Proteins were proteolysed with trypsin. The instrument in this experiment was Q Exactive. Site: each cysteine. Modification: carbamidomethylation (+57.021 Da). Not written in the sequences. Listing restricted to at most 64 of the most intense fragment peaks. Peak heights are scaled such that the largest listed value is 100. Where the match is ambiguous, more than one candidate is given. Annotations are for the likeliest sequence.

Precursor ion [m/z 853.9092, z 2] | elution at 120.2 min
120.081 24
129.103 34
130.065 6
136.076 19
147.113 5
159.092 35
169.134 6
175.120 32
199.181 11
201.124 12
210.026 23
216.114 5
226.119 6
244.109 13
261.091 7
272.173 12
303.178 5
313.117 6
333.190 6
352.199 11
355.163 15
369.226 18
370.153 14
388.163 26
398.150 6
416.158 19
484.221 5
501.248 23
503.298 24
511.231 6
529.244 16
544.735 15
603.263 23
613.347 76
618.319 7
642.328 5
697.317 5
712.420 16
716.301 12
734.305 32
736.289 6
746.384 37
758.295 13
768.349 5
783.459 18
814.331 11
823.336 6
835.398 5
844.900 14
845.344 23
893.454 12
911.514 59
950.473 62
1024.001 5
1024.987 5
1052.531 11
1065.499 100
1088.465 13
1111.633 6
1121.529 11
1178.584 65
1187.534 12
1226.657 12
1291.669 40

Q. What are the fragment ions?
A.
175.120  y1 +R
333.190  y3 +SA
503.298  y5 +GI
618.319  y6 +D
746.384  y8 +GA
893.454  y9 +F
950.473  y10 +G
1065.499  y11 +D
1178.584  y12 +I
1291.669  y13 +L
416.158  b4
529.244  b5 +L
642.328  b6 +I
398.150  b4-H2O
511.231  b5-H2O
388.163  a4
501.248  a5
844.900  precursor-H2O++
201.124  internal IS
216.114  internal GW-CO
244.109  internal GW
120.081  imm(F)
159.092  imm(W)

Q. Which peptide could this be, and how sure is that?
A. GDGWLIDGFGADGISAR (secure, 99%)

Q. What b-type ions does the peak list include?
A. b4, b5 and b6.

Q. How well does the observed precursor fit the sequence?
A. Error in ppm: -1.3 (calculated m/z 853.9103).

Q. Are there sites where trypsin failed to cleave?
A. None present.